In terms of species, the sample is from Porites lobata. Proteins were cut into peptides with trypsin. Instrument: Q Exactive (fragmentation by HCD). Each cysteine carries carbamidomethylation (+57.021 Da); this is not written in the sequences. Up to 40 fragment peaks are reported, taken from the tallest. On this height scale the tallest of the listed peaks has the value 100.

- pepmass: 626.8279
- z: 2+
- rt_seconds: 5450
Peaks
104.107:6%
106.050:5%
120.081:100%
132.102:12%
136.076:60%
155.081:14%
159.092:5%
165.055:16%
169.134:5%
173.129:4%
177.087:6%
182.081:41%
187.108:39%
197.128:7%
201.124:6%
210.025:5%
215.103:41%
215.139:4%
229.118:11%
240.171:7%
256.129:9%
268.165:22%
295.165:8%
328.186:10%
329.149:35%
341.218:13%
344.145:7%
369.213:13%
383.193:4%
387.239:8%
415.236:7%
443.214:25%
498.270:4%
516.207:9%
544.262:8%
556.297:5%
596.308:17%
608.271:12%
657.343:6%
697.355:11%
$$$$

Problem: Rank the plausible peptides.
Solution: DVIDLTPGIFY
Chance of being right: 99%
Also possible: none

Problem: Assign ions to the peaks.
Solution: {"182.081": "y1+", "329.149": "y2+", "596.308": "y5+", "697.355": "y6+", "215.103": "b2+", "328.186": "b3+", "443.214": "b4+", "556.297": "b5+", "657.343": "b6+", "187.108": "a2+", "155.081": "internal-PG", "197.128": "internal-LT-H2O", "201.124": "internal-ID-CO", "215.139": "internal-LT", "229.118": "internal-ID", "256.129": "internal-TPG", "268.165": "internal-PGI", "369.213": "internal-LTPG", "415.236": "internal-PGIF", "120.081": "imm. F", "136.076": "imm. Y"}

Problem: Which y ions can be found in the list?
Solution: y1, y2, y5 and y6.

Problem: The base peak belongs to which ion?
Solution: The peak at m/z 120.081 is assigned to imm. F, which represents the immonium ion of phenylalanine.